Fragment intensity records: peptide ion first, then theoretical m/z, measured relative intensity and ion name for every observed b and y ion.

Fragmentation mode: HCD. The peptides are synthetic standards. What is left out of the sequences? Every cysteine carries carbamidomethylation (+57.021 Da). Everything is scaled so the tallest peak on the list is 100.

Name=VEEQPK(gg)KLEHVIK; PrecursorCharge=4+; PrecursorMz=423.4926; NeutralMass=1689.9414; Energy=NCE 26
mz 147.113 abund 19 [y1+]
mz 229.118 abund 14 [b2+]
mz 248.666 abund 5 [y4++]
mz 260.197 abund 7 [y2+]
mz 359.265 abund 5 [y3+]
mz 402.584 abund 7 [y9+++]
mz 488.284 abund 34 [y11+++]
mz 496.324 abund 6 [y4+]
mz 531.298 abund 74 [y12+++]
mz 554.846 abund 5 [y8++]
mz 603.372 abund 100 [y9++]
mz 625.367 abund 6 [y5+]
mz 666.849 abund 5 [b10++]
mz 667.401 abund 9 [y10++]
mz 716.383 abund 4 [b11++]
mz 731.922 abund 7 [y11++]

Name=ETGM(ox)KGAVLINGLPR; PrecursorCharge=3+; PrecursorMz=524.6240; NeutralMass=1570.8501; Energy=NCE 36
mz 175.119 abund 5 [y1+]
mz 231.098 abund 1 [b2+]
mz 272.172 abund 20 [y2+]
mz 385.256 abund 3 [y3+]
mz 435.154 abund 2 [b4+]
mz 442.277 abund 35 [y4+]
mz 556.320 abund 100 [y5+]
mz 569.359 abund 1 [y11++]
mz 669.404 abund 39 [y6+]
mz 691.308 abund 8 [b7+]
mz 782.488 abund 11 [y7+]
mz 790.376 abund 11 [b8+]
mz 881.557 abund 2 [y8+]
mz 903.460 abund 5 [b9+]
mz 1009.615 abund 3 [y10+]

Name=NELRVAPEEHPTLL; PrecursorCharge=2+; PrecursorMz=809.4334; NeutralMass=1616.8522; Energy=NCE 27
mz 132.102 abund 2 [y1+]
mz 244.093 abund 3 [b2+]
mz 245.186 abund 13 [y2+]
mz 346.234 abund 3 [y3+]
mz 357.177 abund 1 [b3+]
mz 443.286 abund 100 [y4+]
mz 513.278 abund 5 [b4+]
mz 519.764 abund 2 [b9++]
mz 580.345 abund 9 [y5+]
mz 588.294 abund 46 [b10++]
mz 612.346 abund 4 [b5+]
mz 636.820 abund 11 [b11++]
mz 683.383 abund 20 [b6+]
mz 687.344 abund 48 [b12++]
mz 709.388 abund 6 [y6+]
mz 743.886 abund 60 [b13++]
mz 752.412 abund 1 [y13++]
mz 909.479 abund 17 [b8+]
mz 935.483 abund 13 [y8+]
mz 1006.520 abund 3 [y9+]
mz 1038.521 abund 30 [b9+]
mz 1105.589 abund 2 [y10+]
mz 1175.580 abund 77 [b10+]

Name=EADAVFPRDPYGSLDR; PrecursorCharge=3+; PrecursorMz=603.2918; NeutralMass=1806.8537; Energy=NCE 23
mz 175.119 abund 2 [y1+]
mz 201.087 abund 4 [b2+]
mz 316.114 abund 3 [b3+]
mz 387.151 abund 4 [b4+]
mz 404.203 abund 2 [y7++]
mz 486.219 abund 3 [b5+]
mz 539.767 abund 2 [y9++]
mz 547.283 abund 7 [y5+]
mz 588.294 abund 60 [y10++]
mz 661.828 abund 100 [y11++]
mz 710.347 abund 1 [y6+]
mz 711.362 abund 29 [y12++]
mz 746.881 abund 8 [y13++]
mz 804.394 abund 17 [y14++]
mz 807.400 abund 3 [y7+]
mz 839.913 abund 2 [y15++]

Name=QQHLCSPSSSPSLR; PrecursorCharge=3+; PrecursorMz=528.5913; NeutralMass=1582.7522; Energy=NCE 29
mz 175.119 abund 8 [y1+]
mz 236.648 abund 29 [y4++]
mz 257.124 abund 3 [b2+]
mz 280.164 abund 7 [y5++]
mz 288.203 abund 3 [y2+]
mz 334.153 abund 6 [b5++]
mz 375.235 abund 11 [y3+]
mz 377.669 abund 8 [b6++]
mz 394.183 abund 10 [b3+]
mz 415.722 abund 46 [y8++]
mz 426.195 abund 5 [b7++]
mz 459.238 abund 5 [y9++]
mz 469.711 abund 4 [b8++]
mz 472.288 abund 100 [y4+]
mz 507.267 abund 11 [b4+]
mz 513.227 abund 1 [b9++]
mz 559.320 abund 39 [y5+]
mz 646.352 abund 72 [y6+]
mz 664.325 abund 4 [y12++]
mz 667.298 abund 8 [b5+]
mz 733.384 abund 60 [y7+]
mz 754.330 abund 29 [b6+]
mz 830.437 abund 47 [y8+]
mz 917.469 abund 8 [y9+]
mz 938.415 abund 2 [b8+]

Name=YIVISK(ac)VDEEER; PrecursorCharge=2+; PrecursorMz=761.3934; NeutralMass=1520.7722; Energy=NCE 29
mz 175.119 abund 5 [y1+]
mz 277.155 abund 88 [b2+]
mz 304.162 abund 7 [y2+]
mz 376.223 abund 41 [b3+]
mz 433.204 abund 2 [y3+]
mz 473.727 abund 1 [y7++]
mz 489.307 abund 2 [b4+]
mz 517.243 abund 6 [y8++]
mz 562.247 abund 13 [y4+]
mz 573.786 abund 5 [y9++]
mz 623.320 abund 4 [y10++]
mz 677.274 abund 26 [y5+]
mz 746.445 abund 2 [b6+]
mz 776.342 abund 31 [y6+]
mz 946.448 abund 24 [y7+]
mz 1033.480 abund 100 [y8+]
mz 1146.564 abund 66 [y9+]
mz 1245.632 abund 60 [y10+]

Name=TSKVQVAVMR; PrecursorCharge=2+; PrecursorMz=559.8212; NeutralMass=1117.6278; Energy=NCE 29
mz 175.119 abund 24 [y1+]
mz 189.087 abund 26 [b2+]
mz 306.159 abund 12 [y2+]
mz 317.182 abund 15 [b3+]
mz 405.228 abund 19 [y3+]
mz 416.250 abund 34 [b4+]
mz 465.781 abund 67 [y8++]
mz 476.265 abund 100 [y4+]
mz 509.297 abund 24 [y9++]
mz 544.309 abund 5 [b5+]
mz 575.333 abund 33 [y5+]
mz 643.377 abund 6 [b6+]
mz 703.392 abund 100 [y6+]
mz 714.414 abund 1 [b7+]
mz 802.460 abund 91 [y7+]
mz 813.483 abund 2 [b8+]
mz 930.555 abund 29 [y8+]
mz 1017.587 abund 10 [y9+]

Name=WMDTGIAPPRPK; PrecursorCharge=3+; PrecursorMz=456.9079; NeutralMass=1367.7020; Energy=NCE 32
mz 147.113 abund 1 [y1+]
mz 244.166 abund 3 [y2+]
mz 249.163 abund 1 [y4++]
mz 297.690 abund 38 [y5++]
mz 318.127 abund 2 [b2+]
mz 333.208 abund 4 [y6++]
mz 400.267 abund 4 [y3+]
mz 433.154 abund 4 [b3+]
mz 497.319 abund 54 [y4+]
mz 591.223 abund 10 [b5+]
mz 591.819 abund 1 [y11++]
mz 594.372 abund 100 [y5+]
mz 665.409 abund 33 [y6+]
mz 704.307 abund 3 [b6+]
mz 778.493 abund 2 [y7+]
mz 835.515 abund 3 [y8+]